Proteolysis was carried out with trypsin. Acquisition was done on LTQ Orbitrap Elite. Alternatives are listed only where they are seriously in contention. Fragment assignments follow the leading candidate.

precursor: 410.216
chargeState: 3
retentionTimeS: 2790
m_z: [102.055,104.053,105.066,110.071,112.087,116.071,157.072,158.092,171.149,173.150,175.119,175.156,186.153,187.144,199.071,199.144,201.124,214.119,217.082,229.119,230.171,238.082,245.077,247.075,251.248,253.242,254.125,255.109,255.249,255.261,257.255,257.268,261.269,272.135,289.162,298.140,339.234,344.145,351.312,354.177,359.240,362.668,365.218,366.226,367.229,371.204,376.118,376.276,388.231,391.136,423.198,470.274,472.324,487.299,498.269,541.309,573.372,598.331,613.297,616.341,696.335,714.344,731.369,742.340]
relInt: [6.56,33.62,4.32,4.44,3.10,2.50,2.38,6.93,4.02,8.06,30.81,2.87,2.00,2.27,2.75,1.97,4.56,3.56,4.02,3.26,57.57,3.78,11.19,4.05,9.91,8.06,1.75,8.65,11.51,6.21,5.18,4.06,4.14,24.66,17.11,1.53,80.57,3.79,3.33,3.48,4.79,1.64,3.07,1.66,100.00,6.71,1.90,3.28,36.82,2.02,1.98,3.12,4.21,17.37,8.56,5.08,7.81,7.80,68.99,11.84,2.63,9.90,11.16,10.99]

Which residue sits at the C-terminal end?
Arginine, R.

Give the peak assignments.
175.12 is y_1 +R | 289.16 is y_2 +N | 388.23 is y_3 +V | 487.30 is y_4 +V | 616.34 is y_5 +E | 731.37 is y_6 +D | 367.23 is b_1 +(+229.16)-H | 498.27 is b_2 +M | 613.30 is b_3 +D | 742.34 is b_4 +E | 158.09 is y_1-NH3 | 272.14 is y_2-NH3 | 371.20 is y_3-NH3 | 598.33 is y_5-H2O | 714.34 is y_6-NH3 | 423.20 is y_7-NH3^2 | 362.67 is b_4-H2O^2 | 339.23 is a_1 | 470.27 is a_2 | 171.15 is internal VV-CO | 199.14 is internal VV | 201.12 is internal EV-CO | 214.12 is internal VN | 217.08 is internal DE-CO | 229.12 is internal EV | 245.08 is internal DE | 247.08 is internal MD | 344.15 is internal DEV | 376.12 is internal MDE | 102.06 is E immonium | 104.05 is M immonium | 110.07 is H immonium | 112.09 is R-NH3 immonium | 230.17 is tag ion

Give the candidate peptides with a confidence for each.
(+229.16)-HMDEVVNR
Estimated confidence: confident, 99%
Alternative assignments: none in contention

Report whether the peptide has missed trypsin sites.
Missed sites: 0.

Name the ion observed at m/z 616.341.
The ion observed at m/z 616.341 is y_5. It represents the last 5 residues (EVVNR), charge 1+.

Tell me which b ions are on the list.
b1, b2, b3 and b4.